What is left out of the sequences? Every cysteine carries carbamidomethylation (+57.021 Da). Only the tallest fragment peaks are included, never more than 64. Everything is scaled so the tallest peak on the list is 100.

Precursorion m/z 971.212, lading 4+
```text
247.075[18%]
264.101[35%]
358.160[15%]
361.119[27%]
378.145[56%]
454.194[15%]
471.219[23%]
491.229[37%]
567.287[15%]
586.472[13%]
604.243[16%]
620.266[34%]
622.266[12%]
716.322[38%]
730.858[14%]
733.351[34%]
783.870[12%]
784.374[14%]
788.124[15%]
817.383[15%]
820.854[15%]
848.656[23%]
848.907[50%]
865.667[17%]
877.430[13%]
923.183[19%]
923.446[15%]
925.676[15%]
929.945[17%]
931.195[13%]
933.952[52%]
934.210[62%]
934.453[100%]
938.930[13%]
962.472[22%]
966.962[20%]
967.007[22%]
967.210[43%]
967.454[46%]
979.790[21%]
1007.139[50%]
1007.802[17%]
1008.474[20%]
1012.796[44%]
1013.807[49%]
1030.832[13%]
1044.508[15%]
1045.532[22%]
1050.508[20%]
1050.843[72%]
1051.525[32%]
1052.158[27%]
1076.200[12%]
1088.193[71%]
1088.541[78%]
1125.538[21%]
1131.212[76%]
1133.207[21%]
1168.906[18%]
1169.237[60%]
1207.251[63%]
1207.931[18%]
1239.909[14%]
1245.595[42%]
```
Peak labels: {"1131.212": "b29^3", "1050.843": "b27^3+i", "1088.193": "b28^3", "1169.237": "b30^3+i", "378.145": "y3", "967.454": "p-17^4+2i", "1012.796": "b26^3", "967.210": "p-17^4+i", "716.322": "b6", "491.229": "y4", "264.101": "y2", "733.351": "y6", "620.266": "y5", "361.119": "y3-17", "471.219": "int. ELNN", "1125.538": "b10-18", "1050.508": "b27^3", "966.962": "p-17^4", "1168.906": "b30^3", "247.075": "y2-17", "358.160": "int. DLE"}
ID: (carb)-SIDDLEEKVAHAKEENLSMHQMLDQTLLELNNM, doubtful, 15% / SIDDLEEK(carb)VAHAKEENLSMHQMLDQTLLELNNM, doubtful, 10%
Localization is not certain.
Neutral mass: 3880.819 Da

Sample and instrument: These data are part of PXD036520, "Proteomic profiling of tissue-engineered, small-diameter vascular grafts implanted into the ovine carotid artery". The sample comes from Ovis aries. Digestion was done with trypsin. The mass spectrometer was timsTOF Pro.